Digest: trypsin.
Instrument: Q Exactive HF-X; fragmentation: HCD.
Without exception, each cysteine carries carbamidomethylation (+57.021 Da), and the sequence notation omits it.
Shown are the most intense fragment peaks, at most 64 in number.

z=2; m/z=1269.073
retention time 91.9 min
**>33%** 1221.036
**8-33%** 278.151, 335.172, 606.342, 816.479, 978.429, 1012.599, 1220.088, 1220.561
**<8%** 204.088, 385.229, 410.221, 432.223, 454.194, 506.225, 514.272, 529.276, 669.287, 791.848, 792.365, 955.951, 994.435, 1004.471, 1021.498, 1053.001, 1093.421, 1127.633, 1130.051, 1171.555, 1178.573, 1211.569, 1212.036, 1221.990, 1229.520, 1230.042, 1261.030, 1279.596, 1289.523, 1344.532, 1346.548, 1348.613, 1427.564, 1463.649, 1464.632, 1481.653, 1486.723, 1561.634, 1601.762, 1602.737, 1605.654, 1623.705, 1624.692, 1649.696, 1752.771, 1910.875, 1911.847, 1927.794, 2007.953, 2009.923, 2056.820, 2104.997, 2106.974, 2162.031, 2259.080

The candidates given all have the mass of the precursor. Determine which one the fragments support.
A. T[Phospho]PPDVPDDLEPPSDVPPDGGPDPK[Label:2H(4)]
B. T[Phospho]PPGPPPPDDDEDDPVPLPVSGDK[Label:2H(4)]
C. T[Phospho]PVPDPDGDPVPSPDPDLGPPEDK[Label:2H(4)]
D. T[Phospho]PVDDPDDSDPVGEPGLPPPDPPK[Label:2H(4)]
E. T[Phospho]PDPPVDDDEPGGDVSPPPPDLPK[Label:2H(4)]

Option: B; peptide: T[Phospho]PPGPPPPDDDEDDPVPLPVSGDK[Label:2H(4)]. b and y ions that find a matching peak: 4 for A, 17 for B, 3 for C, 3 for D and 3 for E.

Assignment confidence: 99%
Interpreted peaks: 278.15 -> b_3-H3PO4; 606.34 -> y_6; 816.48 -> y_8; 1012.60 -> y_10; 335.17 -> b_4-H3PO4; 1220.09 -> precursor-H3PO4^2; 1053.00 -> y_20^2; 1178.57 -> y_23^2; 2162.03 -> y_21; 2105.00 -> y_20; 2007.95 -> y_19; 410.22 -> y_4; 1130.05 -> y_22^2; 1127.63 -> y_11; 792.37 -> y_15-H2O^2; 1623.71 -> b_16-H3PO4; 432.22 -> b_5-H3PO4; 1004.47 -> y_19^2; 1910.88 -> y_18; 1601.76 -> y_15; 1427.56 -> b_14-H3PO4; 1486.72 -> y_14; 955.95 -> y_18^2; 529.28 -> b_6-H3PO4; 2259.08 -> y_22